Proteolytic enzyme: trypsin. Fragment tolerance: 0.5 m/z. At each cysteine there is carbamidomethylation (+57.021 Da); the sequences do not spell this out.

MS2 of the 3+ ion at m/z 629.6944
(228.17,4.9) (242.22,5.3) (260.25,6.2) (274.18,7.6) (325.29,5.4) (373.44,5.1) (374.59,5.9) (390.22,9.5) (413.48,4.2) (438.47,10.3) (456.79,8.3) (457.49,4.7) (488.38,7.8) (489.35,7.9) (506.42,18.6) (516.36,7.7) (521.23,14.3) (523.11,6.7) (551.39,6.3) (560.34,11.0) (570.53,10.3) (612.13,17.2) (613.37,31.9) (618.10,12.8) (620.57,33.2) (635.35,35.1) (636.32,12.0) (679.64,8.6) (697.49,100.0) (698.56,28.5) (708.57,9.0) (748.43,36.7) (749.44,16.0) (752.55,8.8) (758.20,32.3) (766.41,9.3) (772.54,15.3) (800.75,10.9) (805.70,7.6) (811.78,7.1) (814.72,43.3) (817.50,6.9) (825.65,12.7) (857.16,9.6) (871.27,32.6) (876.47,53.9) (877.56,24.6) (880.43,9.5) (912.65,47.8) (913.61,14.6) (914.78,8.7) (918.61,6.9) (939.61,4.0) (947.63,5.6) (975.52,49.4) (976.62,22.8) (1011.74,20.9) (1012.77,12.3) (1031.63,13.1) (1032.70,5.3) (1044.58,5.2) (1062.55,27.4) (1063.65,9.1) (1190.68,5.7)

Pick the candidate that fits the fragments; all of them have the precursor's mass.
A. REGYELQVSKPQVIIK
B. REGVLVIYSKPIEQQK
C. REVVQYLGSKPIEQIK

Choice A, REGYELQVSKPQVIIK.

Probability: 0.99
Labelled peaks: 242.22 y2-H2O, 260.25 y2, 325.29 b3-H2O, 373.44 y3, 413.48 y7++, 456.79 y8++, 489.35 b4-NH3, 506.42 y9++ or b4, 570.53 y10++, 618.10 y11-H2O++, 635.35 b5, 636.32 b5 13C, 697.49 y6, 698.56 y6 13C, 708.57 b12++, 748.43 b6, 749.44 b6 13C, 758.20 b13++, 814.72 b14++, 825.65 y7, 857.16 y15-H2O++, 871.27 b15++, 876.47 b7, 877.56 b7 13C, 912.65 y8, 913.61 y8 13C, 975.52 b8, 976.62 b8 13C, 1011.74 y9, 1012.77 y9 13C, 1044.58 b9-H2O, 1062.55 b9, 1063.65 b9 13C, 1190.68 b10